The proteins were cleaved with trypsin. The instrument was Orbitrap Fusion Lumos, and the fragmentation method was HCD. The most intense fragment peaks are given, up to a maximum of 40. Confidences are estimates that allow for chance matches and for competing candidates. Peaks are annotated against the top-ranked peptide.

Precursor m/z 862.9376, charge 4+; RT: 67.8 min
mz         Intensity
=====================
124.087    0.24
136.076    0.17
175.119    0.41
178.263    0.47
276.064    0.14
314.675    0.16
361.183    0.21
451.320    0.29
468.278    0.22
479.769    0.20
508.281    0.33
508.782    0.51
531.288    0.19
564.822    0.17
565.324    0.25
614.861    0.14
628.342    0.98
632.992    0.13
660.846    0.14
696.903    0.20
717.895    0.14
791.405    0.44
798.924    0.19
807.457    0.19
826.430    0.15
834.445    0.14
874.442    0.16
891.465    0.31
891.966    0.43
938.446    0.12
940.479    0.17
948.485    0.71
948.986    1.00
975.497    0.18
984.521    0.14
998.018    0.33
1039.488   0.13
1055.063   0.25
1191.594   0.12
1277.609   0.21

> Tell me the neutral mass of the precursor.
3447.721 Da, found by subtracting 1.00728 from the m/z and multiplying the difference by 4.

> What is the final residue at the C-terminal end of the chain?
Arginine, R.

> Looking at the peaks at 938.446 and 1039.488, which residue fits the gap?
The gap amounts to 101.042; the matching residue is threonine (T) at residue mass 101.048.

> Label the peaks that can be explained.
136.08 is imm Y; 175.12 is y1; 276.06 is b2; 314.68 is y6(2+); 361.18 is y3; 531.29 is y5; 628.34 is y6; 660.85 is b8(2+); 791.41 is y7; 798.92 is b10(2+); 834.45 is b11(2+); 874.44 is y8-64; 891.47 is b12(2+); 891.97 is b12(2+) iso1; 938.45 is y8; 948.49 is b13(2+); 948.99 is b13(2+) iso1; 975.50 is y9-64; 998.02 is b14(2+); 1039.49 is y9; 1277.61 is y13-64

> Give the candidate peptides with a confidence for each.
C(cam)DIDIRK(tmtpro)DLYANNVLSGGTTM(ox)YPGIADR
Posterior probability: 99%

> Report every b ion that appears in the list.
b2, b8, b10, b11, b12, b13 and b14.

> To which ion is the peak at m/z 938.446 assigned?
It is y8 at m/z 938.446: the last 8 residues (MYPGIADR), charge 1+.

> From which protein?
Actin, aortic smooth muscle (Acta2, P62737), residues 287 to 314 (shared; other genes: 3).

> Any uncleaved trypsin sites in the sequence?
n = 2; after R6 and K7.